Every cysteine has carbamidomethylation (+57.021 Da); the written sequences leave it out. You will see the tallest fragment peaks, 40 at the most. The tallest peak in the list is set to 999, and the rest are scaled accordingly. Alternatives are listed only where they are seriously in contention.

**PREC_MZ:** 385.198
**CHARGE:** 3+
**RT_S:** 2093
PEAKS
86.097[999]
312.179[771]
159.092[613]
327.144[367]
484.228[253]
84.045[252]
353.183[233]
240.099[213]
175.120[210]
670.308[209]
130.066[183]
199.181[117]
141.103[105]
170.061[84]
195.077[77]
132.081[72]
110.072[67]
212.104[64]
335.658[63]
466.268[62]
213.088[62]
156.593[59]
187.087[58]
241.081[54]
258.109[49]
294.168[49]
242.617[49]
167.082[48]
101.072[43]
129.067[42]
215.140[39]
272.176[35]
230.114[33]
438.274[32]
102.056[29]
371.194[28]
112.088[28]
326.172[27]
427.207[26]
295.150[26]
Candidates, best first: {"QEIIWGDHR": "secure"}
Modifications: none
Chemical formula: C51H76N16O15
Calculated mass: 1152.5676 Da
Matched intensity: 82%
Backbone bonds with an ion: 7 of 8
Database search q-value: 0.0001
Observed mass: 1152.572 Da
Interpreted peaks:
| m/z | ion |
|---|---|
| 175.120 | y(1) |
| 312.179 | y(2) |
| 156.593 | y(2)++ |
| 427.207 | y(3) |
| 484.228 | y(4) |
| 242.617 | y(4)++ |
| 670.308 | y(5) |
| 335.658 | y(5)++ |
| 258.109 | b(2) |
| 371.194 | b(3) |
| 294.168 | y(2)-H2O |
| 295.150 | y(2)-NH3 |
| 327.144 | y(5)-NH3++ |
| 240.099 | b(2)-H2O |
| 241.081 | b(2)-NH3 |
| 353.183 | b(3)-H2O |
| 466.268 | b(4)-H2O |
| 101.072 | a(1) |
| 230.114 | a(2) |
| 84.045 | immonium E-H2O |
| 86.097 | immonium L/I |
| 102.056 | immonium E |
| 110.072 | immonium H |
| 112.088 | immonium R-NH3 |
| 159.092 | immonium W |

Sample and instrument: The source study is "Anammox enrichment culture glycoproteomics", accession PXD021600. The study covers Candidatus Kuenenia stuttgartensis and Candidatus Brocadia sapporoensis. Sample details: material: enrichment culture biomass. Digested with trypsin. MS instrument: Q Exactive | fragmentation: HCD.